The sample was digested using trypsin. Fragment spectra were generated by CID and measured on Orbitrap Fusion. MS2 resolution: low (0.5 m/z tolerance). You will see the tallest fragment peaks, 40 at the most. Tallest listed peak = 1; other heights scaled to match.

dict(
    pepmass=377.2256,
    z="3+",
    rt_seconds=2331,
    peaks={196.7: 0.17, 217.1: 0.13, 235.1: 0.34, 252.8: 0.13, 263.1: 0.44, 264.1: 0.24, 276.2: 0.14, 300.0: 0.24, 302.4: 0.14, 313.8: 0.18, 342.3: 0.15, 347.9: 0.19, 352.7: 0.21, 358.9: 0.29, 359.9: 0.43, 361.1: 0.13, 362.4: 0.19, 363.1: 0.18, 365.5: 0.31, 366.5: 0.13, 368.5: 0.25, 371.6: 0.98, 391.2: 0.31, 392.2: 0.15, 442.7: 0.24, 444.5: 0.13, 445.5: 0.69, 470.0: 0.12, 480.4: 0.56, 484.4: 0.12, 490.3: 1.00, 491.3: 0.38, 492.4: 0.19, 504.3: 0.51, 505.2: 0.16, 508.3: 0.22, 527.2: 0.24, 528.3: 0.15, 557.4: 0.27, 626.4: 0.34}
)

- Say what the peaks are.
  276.2 is y2 +EK, 391.2 is y3 +D, 504.3 is y4 +L, 252.8 is y4++, 302.4 is y5++ +V, 480.4 is y8++ +KVE, 527.2 is b5, 626.4 is b6 +V, 313.8 is b6++, 505.2 is y4 isotope

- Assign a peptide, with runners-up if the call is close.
  GLKVEVLDEK
Assignment confidence: 0.99

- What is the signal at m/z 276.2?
  mz=276.2; ion=y2; description=the last 2 residues (EK), charge 1+

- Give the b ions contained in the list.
  b5 and b6.